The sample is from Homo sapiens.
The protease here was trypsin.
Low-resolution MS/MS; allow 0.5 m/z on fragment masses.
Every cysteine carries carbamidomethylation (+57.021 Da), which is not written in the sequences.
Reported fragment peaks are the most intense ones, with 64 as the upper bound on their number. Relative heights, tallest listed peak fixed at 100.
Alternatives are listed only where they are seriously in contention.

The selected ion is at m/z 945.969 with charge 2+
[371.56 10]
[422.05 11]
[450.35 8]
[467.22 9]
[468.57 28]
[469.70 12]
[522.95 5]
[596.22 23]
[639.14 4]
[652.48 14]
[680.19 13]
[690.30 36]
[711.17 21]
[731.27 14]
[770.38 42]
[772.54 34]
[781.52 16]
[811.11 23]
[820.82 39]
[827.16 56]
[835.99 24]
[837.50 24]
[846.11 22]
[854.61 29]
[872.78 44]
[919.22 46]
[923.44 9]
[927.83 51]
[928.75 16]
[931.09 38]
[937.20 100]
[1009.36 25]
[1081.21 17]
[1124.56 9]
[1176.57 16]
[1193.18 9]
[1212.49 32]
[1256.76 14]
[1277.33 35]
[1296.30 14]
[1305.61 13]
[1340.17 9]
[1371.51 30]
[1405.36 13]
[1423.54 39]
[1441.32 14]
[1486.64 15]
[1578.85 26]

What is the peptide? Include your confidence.
ALQHTESPSETNKPHSK
Certainty: 99%
Not ruled out: none

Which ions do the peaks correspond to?
937.20 prec-H2O²⁺; 872.78 b16²⁺; 1423.54 b13; 1578.85 y14; 1009.36 y9-H2O; 596.22 y5; 811.11 y7; 680.19 b6; 422.05 a4; 1124.56 y10; 923.44 y8-NH3 or a9; 522.95 a5; 639.14 b12-H2O²⁺

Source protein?
E3 ubiquitin-protein ligase TRIP12 (TRIP12, Q14669), residues 94 to 110.

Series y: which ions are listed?
y5, y7, y10 and y14.

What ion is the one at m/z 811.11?
m/z: 811.11 | Ion: y7 | Description: the last 7 residues (TNKPHSK), charge 1+